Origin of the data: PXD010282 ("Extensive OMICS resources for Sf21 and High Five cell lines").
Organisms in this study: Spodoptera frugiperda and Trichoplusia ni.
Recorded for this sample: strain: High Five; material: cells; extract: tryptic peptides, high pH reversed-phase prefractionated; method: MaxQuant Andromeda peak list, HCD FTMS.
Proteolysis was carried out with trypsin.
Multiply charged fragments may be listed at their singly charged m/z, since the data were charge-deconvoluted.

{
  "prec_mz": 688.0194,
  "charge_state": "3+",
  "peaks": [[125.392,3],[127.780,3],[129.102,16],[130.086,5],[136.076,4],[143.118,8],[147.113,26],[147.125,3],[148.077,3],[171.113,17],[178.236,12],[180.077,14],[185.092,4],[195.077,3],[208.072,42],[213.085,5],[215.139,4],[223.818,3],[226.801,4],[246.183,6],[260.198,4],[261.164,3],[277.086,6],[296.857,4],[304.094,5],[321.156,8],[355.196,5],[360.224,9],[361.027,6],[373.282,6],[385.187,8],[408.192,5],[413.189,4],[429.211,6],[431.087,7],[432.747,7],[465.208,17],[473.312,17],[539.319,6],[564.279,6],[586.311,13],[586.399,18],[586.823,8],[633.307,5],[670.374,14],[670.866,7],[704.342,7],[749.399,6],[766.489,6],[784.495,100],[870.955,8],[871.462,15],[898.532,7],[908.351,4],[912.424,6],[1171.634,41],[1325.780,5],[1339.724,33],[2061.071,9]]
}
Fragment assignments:
y(7)	784.495
y(11)	1171.634
y(1)	147.113
y(5)	586.399
y(4)	473.312
b(2)	171.113
y(1)-H2O	129.102
y(11)++	586.311
y(3)	360.224
a(2)	143.118
y(8)	898.532
y(7)-H2O	766.489
y(2)	246.183
EM[+15.9949] internal	277.086
PTLLN internal	539.319
b(4)-H2O	355.196
y(1)-NH3	130.086
TL internal	215.139
Proposed sequence: VATTLEM[+15.9949]EGSENPTLLNVK
Conf.: near certain
Next best: none found
Formula: C87H148N22O33S
Theoretical neutral mass: 2061.0300 Da
Intensity explained: 49%
Cleavages seen: 9 of 18
Measured neutral mass: 2061.036 Da
Residues the ladder does not order: V1-A2, T3-E8, G9-E11, P13-T14